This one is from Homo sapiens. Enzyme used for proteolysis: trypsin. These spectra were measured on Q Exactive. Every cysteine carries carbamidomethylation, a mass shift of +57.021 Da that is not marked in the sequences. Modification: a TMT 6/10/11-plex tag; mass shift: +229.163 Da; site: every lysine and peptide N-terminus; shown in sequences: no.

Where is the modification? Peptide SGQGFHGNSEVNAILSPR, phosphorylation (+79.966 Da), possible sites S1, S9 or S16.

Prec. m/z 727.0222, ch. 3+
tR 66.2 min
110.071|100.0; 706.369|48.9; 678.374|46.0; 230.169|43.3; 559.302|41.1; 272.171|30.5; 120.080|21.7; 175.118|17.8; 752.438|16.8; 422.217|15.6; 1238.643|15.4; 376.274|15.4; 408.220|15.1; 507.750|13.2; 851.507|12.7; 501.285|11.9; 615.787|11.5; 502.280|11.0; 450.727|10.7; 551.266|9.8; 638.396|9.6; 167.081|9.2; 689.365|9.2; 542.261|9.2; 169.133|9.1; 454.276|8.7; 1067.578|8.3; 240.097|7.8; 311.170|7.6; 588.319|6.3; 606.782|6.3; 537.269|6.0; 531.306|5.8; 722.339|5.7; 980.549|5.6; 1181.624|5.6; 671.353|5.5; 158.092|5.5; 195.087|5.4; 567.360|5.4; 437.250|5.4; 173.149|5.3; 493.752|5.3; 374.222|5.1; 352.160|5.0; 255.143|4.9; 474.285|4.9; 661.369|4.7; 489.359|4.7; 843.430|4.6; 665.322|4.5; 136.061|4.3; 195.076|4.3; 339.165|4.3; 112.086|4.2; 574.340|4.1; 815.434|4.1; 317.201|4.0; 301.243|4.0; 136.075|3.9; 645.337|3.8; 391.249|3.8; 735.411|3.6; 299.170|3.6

The site of modification is S16; the peptide is SGQGFHGNSEVNAILS[+79.9663]PR. Placement on S16 fits b9++ at 551.266, b10++ at 615.787 and b12++ at 722.339; placement on S9 does not. On the basis of b6++ at 422.217, b4 at 559.302 and b5 at 706.369, the site that fits is S16, not S1.

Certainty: 99%
Peak assignments: 110.071: H immonium, 112.086: R-NH3 immonium, 120.080: F immonium, 158.092: y1-NH3, 175.118: y1, 195.087: internal HG, 230.169: whole tag, 255.143: y2-NH3, 272.171: y2, 299.170: internal NAI, 317.201: b1, 374.222: b2, 422.217: b6++, 450.727: b7++, 454.276: y4-H3PO4, 474.285: a3, 502.280: b3, 507.750: b8++, 531.306: a4, 542.261: b9-H2O++, 551.266: b9++, 559.302: b4, 567.360: y5-H3PO4, 606.782: b10-H2O++, 615.787: b10++, 638.396: y6-H3PO4, 665.322: b11++, 678.374: a5, 706.369: b5, 722.339: b12++, 752.438: y7-H3PO4, 815.434: a6, 843.430: b6, 851.507: y8-H3PO4, 980.549: y9-H3PO4, 1067.578: y10-H3PO4, 1181.624: y11-H3PO4, 1238.643: y12-H3PO4